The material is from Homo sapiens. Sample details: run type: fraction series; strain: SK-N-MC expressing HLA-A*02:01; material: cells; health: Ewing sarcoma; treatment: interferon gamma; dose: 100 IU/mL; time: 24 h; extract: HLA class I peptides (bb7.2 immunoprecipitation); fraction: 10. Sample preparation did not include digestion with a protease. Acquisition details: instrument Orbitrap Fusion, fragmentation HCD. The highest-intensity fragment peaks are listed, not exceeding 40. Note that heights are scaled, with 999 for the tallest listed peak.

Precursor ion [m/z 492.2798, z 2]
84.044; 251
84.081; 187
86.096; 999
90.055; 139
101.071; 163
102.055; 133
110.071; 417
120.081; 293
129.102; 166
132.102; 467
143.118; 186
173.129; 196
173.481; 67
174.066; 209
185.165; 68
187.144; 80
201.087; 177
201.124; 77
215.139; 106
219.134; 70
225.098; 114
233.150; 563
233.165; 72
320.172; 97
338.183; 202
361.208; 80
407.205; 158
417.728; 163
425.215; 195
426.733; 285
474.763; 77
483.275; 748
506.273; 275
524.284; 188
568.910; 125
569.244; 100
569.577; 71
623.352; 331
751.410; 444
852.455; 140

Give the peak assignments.
132.102 y(1) | 233.150 y(2) | 361.208 y(3) | 201.124 b(2) | 338.183 b(3) | 425.215 b(4) | 524.284 b(5) | 623.352 b(6) | 751.410 b(7) | 852.455 b(8) | 426.733 b(8)++ | 215.139 y(2)-H2O | 320.172 b(3)-H2O | 407.205 b(4)-H2O | 506.273 b(5)-H2O | 417.728 b(8)-H2O++ | 173.129 a(2) | 483.275 p-H2O++ | 225.098 int HS | 84.044 Q-NH3 immonium | 86.096 L/I immonium | 101.071 Q immonium | 110.071 H immonium

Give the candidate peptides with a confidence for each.
SLHSVVQTL (very strong, 99%)